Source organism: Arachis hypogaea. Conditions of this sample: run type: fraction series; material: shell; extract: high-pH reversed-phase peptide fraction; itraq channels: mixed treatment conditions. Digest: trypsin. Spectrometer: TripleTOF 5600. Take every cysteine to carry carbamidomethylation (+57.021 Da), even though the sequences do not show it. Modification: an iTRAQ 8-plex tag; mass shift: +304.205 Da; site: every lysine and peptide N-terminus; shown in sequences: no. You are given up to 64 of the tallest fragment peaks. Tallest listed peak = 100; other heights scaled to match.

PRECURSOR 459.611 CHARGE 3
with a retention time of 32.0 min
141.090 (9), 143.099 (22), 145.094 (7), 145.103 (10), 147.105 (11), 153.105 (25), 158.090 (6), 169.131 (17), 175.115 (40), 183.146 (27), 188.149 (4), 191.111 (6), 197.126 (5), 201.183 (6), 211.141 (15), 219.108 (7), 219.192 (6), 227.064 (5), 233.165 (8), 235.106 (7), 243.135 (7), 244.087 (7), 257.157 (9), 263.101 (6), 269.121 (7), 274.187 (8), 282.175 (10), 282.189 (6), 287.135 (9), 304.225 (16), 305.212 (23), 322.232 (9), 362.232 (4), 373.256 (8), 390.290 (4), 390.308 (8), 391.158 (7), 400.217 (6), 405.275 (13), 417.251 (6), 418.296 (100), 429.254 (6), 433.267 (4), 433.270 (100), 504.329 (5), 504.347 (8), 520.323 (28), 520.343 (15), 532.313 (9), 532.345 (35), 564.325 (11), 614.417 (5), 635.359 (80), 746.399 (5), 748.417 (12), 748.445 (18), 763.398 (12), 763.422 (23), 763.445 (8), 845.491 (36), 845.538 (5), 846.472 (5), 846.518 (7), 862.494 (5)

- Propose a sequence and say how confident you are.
  LPVQDFVVR [0.99]

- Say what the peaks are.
  - y2, 274.187
- y3, 373.256
- y4, 520.323
- y5, 635.359
- b1, 418.296
- b3, 614.417
- y1-NH3, 158.090
- y2-NH3, 257.157
- int QDF, 391.158
- tag ion, 305.212